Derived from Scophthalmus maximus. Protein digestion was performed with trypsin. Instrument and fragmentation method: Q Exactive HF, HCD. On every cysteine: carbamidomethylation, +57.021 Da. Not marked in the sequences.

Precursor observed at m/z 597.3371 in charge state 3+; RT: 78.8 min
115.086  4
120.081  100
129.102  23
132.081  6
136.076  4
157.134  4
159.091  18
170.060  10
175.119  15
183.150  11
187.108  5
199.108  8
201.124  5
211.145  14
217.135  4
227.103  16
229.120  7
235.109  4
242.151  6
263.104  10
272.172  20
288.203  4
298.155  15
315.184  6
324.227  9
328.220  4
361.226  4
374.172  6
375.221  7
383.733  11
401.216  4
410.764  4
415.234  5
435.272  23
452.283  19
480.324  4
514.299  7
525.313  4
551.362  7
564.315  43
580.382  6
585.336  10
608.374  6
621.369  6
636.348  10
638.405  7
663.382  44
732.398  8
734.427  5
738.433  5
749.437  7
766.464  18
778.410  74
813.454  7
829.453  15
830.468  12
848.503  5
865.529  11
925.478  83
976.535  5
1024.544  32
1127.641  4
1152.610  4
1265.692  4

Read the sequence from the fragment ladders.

The neutral mass of the precursor (m/z 597.3371, 3+) is 1788.989 Da.

y ladder (C-terminus first), start = water + proton (19.018):
y1 175.119: +156.101 = R
y2 288.203: +113.084 = L/I
y3 435.272: +147.069 = F
y4 564.315: +129.043 = E
y5 663.382: +99.067 = V
y6 778.410: +115.028 = D
y7 925.478: +147.068 = F
y8 1024.544: +99.066 = V
y9 1152.610: +128.066 = Q
y10 1265.692: +113.082 = L/I
Intact peptide (MH+) less the final y ion: 524.30 = an unresolved gap

Start at 1.007 (a proton) and follow the b series from the N-terminus:
b2 315.184: +314.177 = possibly K + W
b4 525.313: +210.129 = possibly L/I + P
b5 638.405: +113.092 = L/I
b6 766.464: +128.059 = Q
b7 865.529: +99.065 = V

The steps fix <314.177><210.129>LQVFDVEFLR, where a mass stands for residues that they leave open. L is written for L/I.

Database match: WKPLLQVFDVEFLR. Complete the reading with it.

Gap 314.177 -> WK (314.174)
Gap 210.129 -> PL (210.137)
Its calculated mass is 1788.993 Da, and the precursor gives 1788.989.

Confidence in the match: almost certain, 99%
Marked peaks: 175.119 = y1, 288.203 = y2, 435.272 = y3, 564.315 = y4, 663.382 = y5, 778.410 = y6, 925.478 = y7, 1024.544 = y8, 1152.610 = y9, 1265.692 = y10, 315.184 = b2, 525.313 = b4, 638.405 = b5, 766.464 = b6, 383.733 = b6^2, 865.529 = b7, 298.155 = b2-NH3, 621.369 = b5-NH3, 749.437 = b6-NH3, 375.221 = b6-NH3^2, 848.503 = b7-NH3, 183.150 = internal-PL-CO, 201.124 = internal-VE-CO, 211.145 = internal-PL, 229.120 = internal-VE, 235.109 = internal-FD-CO, 242.151 = internal-LQ, 263.104 = internal-FD, 324.227 = internal-PLL, 452.283 = internal-PLLQ, 120.081 = immonium F, 159.091 = immonium W